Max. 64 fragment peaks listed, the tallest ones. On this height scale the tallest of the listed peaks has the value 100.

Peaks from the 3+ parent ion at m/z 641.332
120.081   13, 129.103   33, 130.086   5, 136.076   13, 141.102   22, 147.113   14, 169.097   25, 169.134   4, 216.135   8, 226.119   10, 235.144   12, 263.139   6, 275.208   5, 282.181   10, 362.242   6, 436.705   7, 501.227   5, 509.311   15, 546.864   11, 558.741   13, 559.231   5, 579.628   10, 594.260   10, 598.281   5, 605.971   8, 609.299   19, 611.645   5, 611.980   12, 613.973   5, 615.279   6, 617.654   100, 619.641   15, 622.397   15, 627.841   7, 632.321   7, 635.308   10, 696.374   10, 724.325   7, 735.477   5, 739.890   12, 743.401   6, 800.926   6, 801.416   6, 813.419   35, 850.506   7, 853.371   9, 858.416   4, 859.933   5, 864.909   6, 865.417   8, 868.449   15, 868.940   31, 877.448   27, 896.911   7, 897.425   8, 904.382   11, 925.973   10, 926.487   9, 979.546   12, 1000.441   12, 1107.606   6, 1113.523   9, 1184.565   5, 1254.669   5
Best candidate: APQFSHFQEDIIFSKK (99%)
Calculated mass: 1920.9734 Da
Intensity explained: 60%
Bonds covered: 15 of 15
Precursor neutral mass: 1920.974 Da
Order taken from the database: none
Matched peaks: y(1) 147.11, y(2) 275.21, y(3) 362.24, y(4) 509.31, y(5) 622.40, y(6) 735.48, y(7) 850.51, y(8) 979.55, y(9) 1107.61, y(10) 1254.67, y(10)^2+ 627.84, y(11)^2+ 696.37, y(12)^2+ 739.89, y(13)^2+ 813.42, y(14)^2+ 877.45, y(15)^2+ 925.97, y(15)^3+ 617.65, b(2) 169.10, b(10)^2+ 594.26, y(1)-H2O 129.10, y(1)-NH3 130.09, y(14)-H2O^2+ 868.45, y(14)-NH3^2+ 868.94, a(2) 141.10, int SK 216.14, int PQ 226.12, immonium F 120.08

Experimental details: Conditions of this sample: run type: standard. Fragment ions were generated by HCD. The sample consists of synthetic peptides.